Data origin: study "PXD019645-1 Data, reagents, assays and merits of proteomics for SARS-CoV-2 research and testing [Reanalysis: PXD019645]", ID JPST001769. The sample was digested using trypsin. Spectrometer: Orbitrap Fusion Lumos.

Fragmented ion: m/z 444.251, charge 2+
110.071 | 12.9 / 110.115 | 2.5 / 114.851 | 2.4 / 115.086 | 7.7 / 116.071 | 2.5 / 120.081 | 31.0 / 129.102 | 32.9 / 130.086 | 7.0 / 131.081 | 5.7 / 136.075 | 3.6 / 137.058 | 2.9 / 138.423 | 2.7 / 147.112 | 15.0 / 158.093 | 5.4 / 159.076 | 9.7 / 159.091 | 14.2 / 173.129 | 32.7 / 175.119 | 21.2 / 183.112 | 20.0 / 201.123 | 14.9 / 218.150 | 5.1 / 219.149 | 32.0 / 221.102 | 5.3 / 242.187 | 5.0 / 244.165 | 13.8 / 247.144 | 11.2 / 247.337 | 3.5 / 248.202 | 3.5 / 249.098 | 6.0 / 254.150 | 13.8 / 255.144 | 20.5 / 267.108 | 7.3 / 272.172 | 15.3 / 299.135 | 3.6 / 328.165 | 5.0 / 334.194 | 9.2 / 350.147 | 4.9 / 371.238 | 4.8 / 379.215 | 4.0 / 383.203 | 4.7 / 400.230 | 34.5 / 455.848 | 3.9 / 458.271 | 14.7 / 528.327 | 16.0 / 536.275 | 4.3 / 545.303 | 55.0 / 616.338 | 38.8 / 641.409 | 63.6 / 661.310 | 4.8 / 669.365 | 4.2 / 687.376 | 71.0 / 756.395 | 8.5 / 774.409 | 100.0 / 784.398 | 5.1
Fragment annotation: {"175.119": "y1 +R", "272.172": "y2 +P", "371.238": "y3 +V", "458.271": "y4 +S", "545.303": "y5 +S", "687.376": "y7 +AA", "774.409": "y8 +S", "201.123": "b2 +IS", "158.093": "y1-17", "255.144": "y2-17", "669.365": "y7-18", "756.395": "y8-18", "183.112": "b2-18", "254.150": "b3-18", "173.129": "a2", "244.165": "a3", "131.081": "internal SA-28", "159.076": "internal SA"}
Match: ISAASSVPR, 0.99
Elemental formula: C37H66N12O13
Theoretical neutral mass: 886.4872 Da
Intensity explained: 51%
Bonds covered: 7 of 8
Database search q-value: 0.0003
Stretches of unproven order: none